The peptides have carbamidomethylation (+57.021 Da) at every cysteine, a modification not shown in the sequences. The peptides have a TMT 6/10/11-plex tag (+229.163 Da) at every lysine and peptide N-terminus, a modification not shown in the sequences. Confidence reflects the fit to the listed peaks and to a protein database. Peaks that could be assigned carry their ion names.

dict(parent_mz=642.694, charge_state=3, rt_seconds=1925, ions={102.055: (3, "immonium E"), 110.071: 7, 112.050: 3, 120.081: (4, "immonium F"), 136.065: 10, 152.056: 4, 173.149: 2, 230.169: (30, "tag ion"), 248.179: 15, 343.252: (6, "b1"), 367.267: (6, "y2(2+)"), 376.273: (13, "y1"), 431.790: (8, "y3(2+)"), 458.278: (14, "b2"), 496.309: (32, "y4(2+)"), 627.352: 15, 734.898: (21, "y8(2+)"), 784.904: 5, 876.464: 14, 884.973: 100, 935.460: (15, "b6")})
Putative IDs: {"LDFNTDEEKK": 0.99}
Molecular formula: C77[13C]12H143N16[15N]3O27 | Monoisotopic mass: 1925.0714 Da | Intensity explained: 46% | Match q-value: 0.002 | Species: Homo sapiens | Measured neutral mass: 1925.060 Da | Stretches of unproven order: F3-D6

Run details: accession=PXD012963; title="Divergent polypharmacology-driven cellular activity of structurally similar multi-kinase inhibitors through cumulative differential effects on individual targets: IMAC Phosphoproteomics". Organism(s): Homo sapiens. H1155 cells treated 3 h with 1 µM drug or DMSO; TMT 6-plex labelling, basic pH reversed-phase fractionation into 12 fractions, IMAC phosphopeptide enrichment; nano C18 LC, 120 min gradient, Q Exactive Plus data-dependent MS/MS. Sample conditions: strain: NCI-H1155; material: cells; health: lung cancer cell line; dose: 1 µM; time: 3 h; extract: IMAC phosphopeptide enrichment; tmt channels: DMSO vehicle, foretinib, cabozantinib (duplicates each). The protein sample was treated with trypsin for digestion.